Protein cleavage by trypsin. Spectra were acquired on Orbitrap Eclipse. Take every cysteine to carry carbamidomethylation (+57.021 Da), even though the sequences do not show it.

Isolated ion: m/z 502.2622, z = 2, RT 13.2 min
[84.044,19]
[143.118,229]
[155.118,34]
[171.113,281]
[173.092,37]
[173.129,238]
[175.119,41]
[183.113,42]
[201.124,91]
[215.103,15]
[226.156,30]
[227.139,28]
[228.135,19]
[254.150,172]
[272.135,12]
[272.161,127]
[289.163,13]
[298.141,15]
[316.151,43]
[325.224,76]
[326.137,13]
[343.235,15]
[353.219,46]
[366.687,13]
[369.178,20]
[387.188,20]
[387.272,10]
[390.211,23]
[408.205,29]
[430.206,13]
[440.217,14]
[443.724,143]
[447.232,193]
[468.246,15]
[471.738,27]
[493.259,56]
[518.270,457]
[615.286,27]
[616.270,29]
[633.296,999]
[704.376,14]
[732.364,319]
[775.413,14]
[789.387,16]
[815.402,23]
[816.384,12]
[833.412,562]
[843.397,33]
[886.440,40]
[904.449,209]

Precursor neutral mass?
Result 1002.510 Da; calc: (m/z − 1.00728) × 2.

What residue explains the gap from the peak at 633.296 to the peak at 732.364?
The peaks are 99.068 apart, matching valine (V) with residue mass 99.068.

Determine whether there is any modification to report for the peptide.
No modifications to list.

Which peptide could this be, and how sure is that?
VATVDAGTNR
Match probability: 0.99

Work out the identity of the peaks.
633.30 → y(6)
833.41 → y(8)
518.27 → y(5)
732.36 → y(7)
171.11 → b(2)
173.13 → TV-CO internal
143.12 → a(2)
904.45 → y(9)
447.23 → y(4)
254.15 → b(3)-H2O
443.72 → y(9)-H2O++
272.16 → b(3)
201.12 → TV internal
493.26 → prec-H2O++
353.22 → b(4)-H2O
316.15 → TVD internal
183.11 → TV-H2O internal
175.12 → y(1)
886.44 → y(9)-H2O
173.09 → AT internal
408.21 → y(8)-H2O++
616.27 → y(6)-NH3
615.29 → y(6)-H2O
815.40 → y(8)-H2O
390.21 → y(3)
387.19 → ATVD internal
298.14 → TVD-H2O internal
215.10 → VD internal
468.25 → b(5)-H2O
289.16 → y(2)
366.69 → y(7)++
430.21 → y(4)-NH3
816.38 → y(8)-NH3
272.14 → y(2)-NH3

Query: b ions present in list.
b2 and b3.

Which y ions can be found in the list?
y1, y2, y3, y4, y5, y6, y7, y8 and y9.

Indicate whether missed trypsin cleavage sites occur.
It has none.